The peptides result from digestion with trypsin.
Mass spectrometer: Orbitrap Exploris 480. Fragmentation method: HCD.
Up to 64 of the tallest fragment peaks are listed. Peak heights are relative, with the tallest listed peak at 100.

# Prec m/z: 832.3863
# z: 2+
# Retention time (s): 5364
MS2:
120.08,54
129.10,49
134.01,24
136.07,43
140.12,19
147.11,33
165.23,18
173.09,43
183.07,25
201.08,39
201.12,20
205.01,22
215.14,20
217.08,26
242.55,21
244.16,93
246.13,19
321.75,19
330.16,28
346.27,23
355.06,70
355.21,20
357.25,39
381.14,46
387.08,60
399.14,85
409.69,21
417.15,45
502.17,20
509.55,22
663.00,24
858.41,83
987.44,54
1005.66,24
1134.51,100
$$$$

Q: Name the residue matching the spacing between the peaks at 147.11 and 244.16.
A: Peak-to-peak difference 97.05; matches proline (P), residue mass 97.05.

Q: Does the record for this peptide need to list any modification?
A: No, there is none to report.

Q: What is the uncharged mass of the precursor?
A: 1662.758 Da, calculated as (m/z − 1.00728) × 2.

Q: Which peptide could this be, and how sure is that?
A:
- EATDIFEGEEADLPK, confident, 99%

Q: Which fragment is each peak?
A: imm. F at 120.08, y1-H2O at 129.10, y1 at 147.11, a2 at 173.09, b2-H2O at 183.07, b2 at 201.08, int(TD) at 217.08, y2 at 244.16, int(TDI) at 330.16, y3 at 357.25, b4-H2O at 399.14, b4 at 417.15, y8 at 858.41, y9 at 987.44, y10 at 1134.51

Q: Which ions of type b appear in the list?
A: b2 and b4.